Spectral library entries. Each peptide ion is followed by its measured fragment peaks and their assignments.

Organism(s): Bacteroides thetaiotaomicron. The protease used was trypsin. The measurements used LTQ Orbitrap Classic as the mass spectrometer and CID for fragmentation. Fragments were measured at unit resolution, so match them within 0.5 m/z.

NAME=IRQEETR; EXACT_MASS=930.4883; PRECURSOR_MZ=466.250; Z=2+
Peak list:
433.43/1.00
656.45/0.28 b5+
276.23/0.24 y2+
457.69/0.08
657.42/0.06 b5+ isotope
626.48/0.05
527.31/0.05 b4+
456.64/0.05
434.54/0.04
419.71/0.03
746.39/0.03
662.45/0.03 y5+
625.45/0.03
448.67/0.03
405.32/0.02 y3+
628.46/0.02
444.47/0.02
253.22/0.02
175.13/0.02
277.21/0.02
240.23/0.02
757.47/0.01 b6+
627.51/0.01
258.15/0.01
449.52/0.01
259.21/0.01
270.35/0.01
458.52/0.01
425.04/0.01
223.18/0.01
644.38/0.01
Match confidence: firm, 98%